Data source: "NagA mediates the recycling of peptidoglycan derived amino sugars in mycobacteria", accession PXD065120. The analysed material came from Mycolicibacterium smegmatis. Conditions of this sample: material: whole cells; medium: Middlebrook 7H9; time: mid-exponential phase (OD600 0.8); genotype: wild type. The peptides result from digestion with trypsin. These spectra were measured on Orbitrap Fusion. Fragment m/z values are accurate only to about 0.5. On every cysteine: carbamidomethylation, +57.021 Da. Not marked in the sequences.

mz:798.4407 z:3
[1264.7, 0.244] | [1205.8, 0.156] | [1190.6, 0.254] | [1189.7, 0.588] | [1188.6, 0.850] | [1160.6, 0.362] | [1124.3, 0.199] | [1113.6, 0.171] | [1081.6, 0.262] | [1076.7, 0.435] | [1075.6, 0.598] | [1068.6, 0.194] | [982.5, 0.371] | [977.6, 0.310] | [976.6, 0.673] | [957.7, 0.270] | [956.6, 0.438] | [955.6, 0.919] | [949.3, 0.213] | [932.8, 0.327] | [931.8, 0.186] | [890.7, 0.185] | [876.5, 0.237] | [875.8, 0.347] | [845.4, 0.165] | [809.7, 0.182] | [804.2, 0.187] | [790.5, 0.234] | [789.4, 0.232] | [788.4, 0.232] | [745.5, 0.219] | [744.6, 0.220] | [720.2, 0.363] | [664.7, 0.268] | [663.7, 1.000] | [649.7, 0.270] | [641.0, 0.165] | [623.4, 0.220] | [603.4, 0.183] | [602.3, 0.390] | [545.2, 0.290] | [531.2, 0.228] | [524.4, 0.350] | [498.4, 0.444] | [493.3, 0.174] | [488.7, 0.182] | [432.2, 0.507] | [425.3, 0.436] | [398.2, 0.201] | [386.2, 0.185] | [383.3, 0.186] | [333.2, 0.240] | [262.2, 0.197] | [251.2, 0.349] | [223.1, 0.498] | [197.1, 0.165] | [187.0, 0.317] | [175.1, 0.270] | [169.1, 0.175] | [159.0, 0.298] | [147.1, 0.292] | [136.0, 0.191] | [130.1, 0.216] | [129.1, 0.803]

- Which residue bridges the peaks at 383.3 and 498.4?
  Taking the difference yields 115.1, in agreement with aspartate (D), residue mass 115.0.

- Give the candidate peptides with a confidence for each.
  RLLDEYADVIHLPVDIVVADK (secure)

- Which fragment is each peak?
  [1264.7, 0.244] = ? | [1205.8, 0.156] = y11 | [1190.6, 0.254] = ? | [1189.7, 0.588] = b10 M+1 | [1188.6, 0.850] = b10 | [1160.6, 0.362] = ? | [1124.3, 0.199] = b20++ | [1113.6, 0.171] = ? | [1081.6, 0.262] = ? | [1076.7, 0.435] = b9 M+1 | [1075.6, 0.598] = b9 | [1068.6, 0.194] = y10 | [982.5, 0.371] = ? | [977.6, 0.310] = b8 M+1 | [976.6, 0.673] = b8 | [957.7, 0.270] = ? | [956.6, 0.438] = y9 M+1 | [955.6, 0.919] = y9 | [949.3, 0.213] = ? | [932.8, 0.327] = ? | [931.8, 0.186] = ? | [890.7, 0.185] = ? | [876.5, 0.237] = ? | [875.8, 0.347] = b15++ | [845.4, 0.165] = ? | [809.7, 0.182] = ? | [804.2, 0.187] = ? | [790.5, 0.234] = b6 | [789.4, 0.232] = ? | [788.4, 0.232] = ? | [745.5, 0.219] = ? | [744.6, 0.220] = ? | [720.2, 0.363] = b12++ | [664.7, 0.268] = ? | [663.7, 1.000] = b11++ | [649.7, 0.270] = ? | [641.0, 0.165] = ? | [623.4, 0.220] = ? | [603.4, 0.183] = ? | [602.3, 0.390] = ? | [545.2, 0.290] = ? | [531.2, 0.228] = ? | [524.4, 0.350] = ? | [498.4, 0.444] = b4 | [493.3, 0.174] = ? | [488.7, 0.182] = b8++ | [432.2, 0.507] = y4 | [425.3, 0.436] = ? | [398.2, 0.201] = ? | [386.2, 0.185] = ? | [383.3, 0.186] = b3 | [333.2, 0.240] = y3 | [262.2, 0.197] = y2 | [251.2, 0.349] = ? | [223.1, 0.498] = ? | [197.1, 0.165] = ? | [187.0, 0.317] = ? | [175.1, 0.270] = ? | [169.1, 0.175] = ? | [159.0, 0.298] = ? | [147.1, 0.292] = y1 | [136.0, 0.191] = imm. Y | [130.1, 0.216] = ? | [129.1, 0.803] = a1 or y1-H2O